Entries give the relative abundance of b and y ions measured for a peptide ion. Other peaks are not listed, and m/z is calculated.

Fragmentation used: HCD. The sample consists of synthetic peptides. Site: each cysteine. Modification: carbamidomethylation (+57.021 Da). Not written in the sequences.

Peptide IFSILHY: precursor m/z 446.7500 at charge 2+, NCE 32
```
182.081, 5.0 (y1)
261.160, 16.0 (b2)
319.140, 100.0 (y2)
348.192, 8.0 (b3)
432.224, 22.0 (y3)
545.308, 4.0 (y4)
632.340, 47.0 (y5)
779.409, 21.0 (y6)
```

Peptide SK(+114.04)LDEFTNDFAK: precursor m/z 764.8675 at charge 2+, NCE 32
```
147.113, 14.0 (y1)
218.150, 14.0 (y2)
330.177, 32.0 (b2)
365.218, 22.0 (y3)
443.261, 28.0 (b3)
480.245, 13.0 (y4)
558.288, 6.0 (b4)
594.288, 18.0 (y5)
600.283, 1.0 (y10^2)
687.331, 5.0 (b5)
695.336, 29.0 (y6)
721.352, 6.0 (y11^2)
834.399, 4.0 (b6)
842.404, 34.0 (y7)
935.447, 3.0 (b7)
971.447, 28.0 (y8)
1086.474, 76.0 (y9)
1164.517, 4.0 (b9)
1199.558, 100.0 (y10)
```

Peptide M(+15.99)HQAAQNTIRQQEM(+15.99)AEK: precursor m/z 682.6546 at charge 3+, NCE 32
```
147.113, 29.2 (y1)
276.155, 10.4 (y2)
285.102, 75.0 (b2)
347.193, 13.5 (y3)
413.160, 29.2 (b3)
484.197, 10.4 (b4)
494.228, 8.3 (y4)
518.248, 6.2 (y8^2)
555.234, 7.3 (b5)
623.271, 6.2 (y5)
625.314, 13.5 (y10^2)
682.335, 27.1 (y11^2)
712.347, 9.4 (b12^2)
746.365, 5.2 (y12^2)
776.868, 18.8 (b13^2)
781.883, 29.2 (y13^2)
817.402, 71.9 (y14^2)
879.388, 5.2 (y7)
881.431, 100.0 (y15^2)
949.961, 8.3 (y16^2)
```

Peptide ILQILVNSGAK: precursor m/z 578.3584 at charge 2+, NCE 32
```
147.113, 21.0 (y1)
227.175, 42.0 (b2)
275.171, 4.0 (y3)
344.703, 7.0 (y7^2)
355.234, 61.0 (b3)
362.203, 18.0 (y4)
468.318, 13.0 (b4)
476.246, 49.0 (y5)
575.315, 60.0 (y6)
581.402, 2.0 (b5)
688.399, 89.0 (y7)
801.483, 100.0 (y8)
929.541, 81.0 (y9)
1042.625, 16.0 (y10)
```

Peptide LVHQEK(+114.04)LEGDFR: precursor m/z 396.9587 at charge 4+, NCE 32
```
175.119, 13.0 (y1)
213.160, 2.0 (b2)
304.164, 1.0 (b5^2)
322.187, 100.0 (y2)
350.219, 8.0 (b3)
368.685, 2.0 (y6^2)
425.233, 2.0 (b6^2)
437.214, 9.0 (y3)
478.277, 3.0 (b4)
494.236, 44.0 (y4)
607.320, 7.0 (b5)
623.278, 30.0 (y5)
736.362, 11.0 (y6)
849.458, 1.0 (b6)
```

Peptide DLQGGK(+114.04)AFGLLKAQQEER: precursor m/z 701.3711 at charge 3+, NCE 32
```
175.119, 37.0 (y1)
229.118, 23.0 (b2)
304.162, 22.0 (y2)
357.177, 16.0 (b3)
444.730, 14.0 (y7^2)
561.263, 16.0 (y4)
586.325, 20.0 (y10^2)
659.859, 24.0 (y11^2)
689.321, 14.0 (y5)
695.378, 34.0 (y12^2)
713.358, 9.0 (b6)
760.358, 50.0 (y6)
816.447, 14.0 (y13^2)
844.958, 26.0 (y14^2)
873.468, 100.0 (y15^2)
888.453, 34.0 (y7)
937.498, 12.0 (y16^2)
1001.537, 25.0 (y8)
1171.643, 24.0 (y10)
1318.711, 18.0 (y11)
1389.749, 10.0 (y12)
```

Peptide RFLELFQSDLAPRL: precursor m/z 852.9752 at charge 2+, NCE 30
```
304.177, 2.4 (b2)
385.256, 11.9 (y3)
417.261, 1.2 (b3)
456.293, 17.9 (y4)
467.761, 1.2 (b7^2)
546.303, 17.9 (b4)
569.377, 100.0 (y5)
659.388, 4.8 (b5)
684.404, 2.4 (y6)
771.436, 2.4 (y7)
787.428, 15.5 (b13^2)
806.456, 3.6 (b6)
899.495, 3.6 (y8)
934.515, 2.4 (b7)
1046.563, 4.8 (y9)
1136.573, 52.4 (b9)
1159.647, 8.3 (y10)
1249.658, 3.6 (b10)
1288.690, 2.4 (y11)
1320.695, 13.1 (b11)
1401.774, 2.4 (y12)
1548.842, 2.4 (y13)
```

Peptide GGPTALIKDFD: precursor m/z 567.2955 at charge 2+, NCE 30
```
115.050, 3.0 (b2)
134.045, 20.0 (y1)
212.103, 14.0 (b3)
281.113, 18.0 (y2)
313.151, 24.0 (b4)
384.188, 42.0 (b5)
396.140, 5.0 (y3)
497.272, 27.0 (b6)
510.274, 98.0 (y9^2)
524.235, 100.0 (y4)
538.785, 3.0 (y10^2)
610.356, 10.0 (b7)
637.319, 81.0 (y5)
750.403, 84.0 (y6)
821.440, 68.0 (y7)
853.478, 21.0 (b9)
1000.546, 6.0 (b10)
1019.541, 4.0 (y9)
```

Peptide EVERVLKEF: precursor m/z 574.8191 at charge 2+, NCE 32
```
166.086, 40.0 (y1)
229.118, 7.0 (b2)
295.129, 9.0 (y2)
396.242, 3.0 (y6^2)
423.224, 18.0 (y3)
427.758, 10.0 (b7^2)
460.764, 3.0 (y7^2)
492.280, 94.0 (b8^2)
510.298, 5.0 (y8^2)
514.262, 15.0 (b4)
536.308, 3.0 (y4)
613.330, 22.0 (b5)
726.414, 60.0 (b6)
791.477, 6.0 (y6)
854.509, 100.0 (b7)
920.520, 20.0 (y7)
983.552, 12.0 (b8)
1019.588, 3.0 (y8)
```

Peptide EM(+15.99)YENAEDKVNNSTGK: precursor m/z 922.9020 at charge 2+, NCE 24
```
147.113, 10.9 (y1)
204.134, 27.3 (y2)
277.085, 36.4 (b2)
305.182, 23.6 (y3)
392.214, 21.8 (y4)
440.149, 23.6 (b3)
506.257, 16.4 (y5)
569.191, 20.0 (b4)
620.300, 60.0 (y6)
638.810, 12.7 (y12^2)
703.331, 18.2 (y13^2)
719.368, 38.2 (y7)
754.271, 18.2 (b6)
784.863, 100.0 (y14^2)
847.463, 49.1 (y8)
858.381, 40.0 (y15^2)
883.314, 12.7 (b7)
962.490, 38.2 (y9)
998.341, 23.6 (b8)
1091.533, 32.7 (y10)
1162.570, 40.0 (y11)
1225.504, 27.3 (b10)
1276.613, 67.3 (y12)
1339.547, 12.7 (b11)
1405.655, 25.5 (y13)
1453.590, 12.7 (b12)
1568.719, 40.0 (y14)
```

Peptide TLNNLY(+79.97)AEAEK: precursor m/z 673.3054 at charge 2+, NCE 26
```
147.113, 14.0 (y1)
215.139, 48.0 (b2)
276.155, 8.0 (y2)
329.182, 14.0 (b3)
347.193, 16.0 (y3)
443.225, 12.0 (b4)
452.197, 2.0 (y7^2)
476.235, 6.0 (y4)
509.218, 5.0 (y8^2)
547.272, 27.0 (y5)
556.309, 14.0 (b5)
566.240, 56.0 (y9^2)
622.782, 12.0 (y10^2)
790.302, 100.0 (y6)
799.339, 3.0 (b6)
903.386, 48.0 (y7)
999.418, 2.0 (b8)
1017.429, 49.0 (y8)
1131.472, 91.0 (y9)
```